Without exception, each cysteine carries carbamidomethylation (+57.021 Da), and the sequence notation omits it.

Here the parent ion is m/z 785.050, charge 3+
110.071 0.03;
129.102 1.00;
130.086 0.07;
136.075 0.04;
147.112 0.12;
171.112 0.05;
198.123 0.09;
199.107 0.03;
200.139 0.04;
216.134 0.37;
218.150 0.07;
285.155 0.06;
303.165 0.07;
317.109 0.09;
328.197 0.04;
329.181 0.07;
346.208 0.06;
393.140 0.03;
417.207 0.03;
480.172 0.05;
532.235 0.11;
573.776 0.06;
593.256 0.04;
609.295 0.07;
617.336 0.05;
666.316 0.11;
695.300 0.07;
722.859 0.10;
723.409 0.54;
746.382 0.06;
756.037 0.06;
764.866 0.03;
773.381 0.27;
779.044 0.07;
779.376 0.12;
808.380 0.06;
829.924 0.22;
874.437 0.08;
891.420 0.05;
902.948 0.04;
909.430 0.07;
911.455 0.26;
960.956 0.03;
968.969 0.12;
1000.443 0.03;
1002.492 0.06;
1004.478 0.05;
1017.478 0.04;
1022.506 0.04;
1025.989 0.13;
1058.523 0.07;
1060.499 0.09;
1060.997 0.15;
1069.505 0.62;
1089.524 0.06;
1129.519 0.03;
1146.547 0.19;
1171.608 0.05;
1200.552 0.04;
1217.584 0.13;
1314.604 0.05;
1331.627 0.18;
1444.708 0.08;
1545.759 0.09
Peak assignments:
y1: 147.112
y2: 218.150
y3: 346.208
y5: 617.336
y6: 746.382
y7: 874.437
y8: 1002.492
y9: 1089.524
y10: 1146.547
y10^2: 573.776
y11: 1217.584
y11^2: 609.295
y12: 1331.627
y12^2: 666.316
y13: 1444.708
y13^2: 722.859
y14: 1545.759
y14^2: 773.381
y15^2: 829.924
y16^2: 911.455
y17^2: 968.969
y18^2: 1025.989
y19^2: 1069.505
y20^3: 756.037
b2: 216.134
b3: 303.165
b4: 417.207
b5: 532.235
b6: 695.300
b7: 808.380
b8: 909.430
b9: 1022.506
b18^2: 1004.478
y1-H2O: 129.102
y1-NH3: 130.086
y2-H2O: 200.139
y3-H2O: 328.197
y3-NH3: 329.181
y10-NH3: 1129.519
y11-NH3: 1200.552
y12-NH3: 1314.604
y14-NH3^2: 764.866
y16-NH3^2: 902.948
y18-NH3^2: 1017.478
y19-H2O^2: 1060.499
y19-NH3^2: 1060.997
b2-H2O: 198.123
b2-NH3: 199.107
b3-H2O: 285.155
b8-H2O: 891.420
parent-H2O^3: 779.044
parent-NH3^3: 779.376
internal SND: 317.109
internal NDY: 393.140
internal SNDY: 480.172
imm. Y: 136.075
Call: SKSNDYLTLNAGSQQERDQAK (near certain, 99%)
Modified residues: none
Elemental formula: C96H157N31O38
Calculated monoisotopic mass: 2352.1306 Da
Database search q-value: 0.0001
Protein's organism: Homo sapiens
Observed mass: 2352.128 Da

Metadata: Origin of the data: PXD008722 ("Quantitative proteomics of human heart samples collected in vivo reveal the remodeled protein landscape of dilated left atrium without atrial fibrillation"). The sample was obtained from Homo sapiens. Sample conditions: material: right atrium biopsy; clinical group: mitral valve regurgitation; fraction: 3. Protein digestion was performed with trypsin. Setup: Q Exactive, HCD.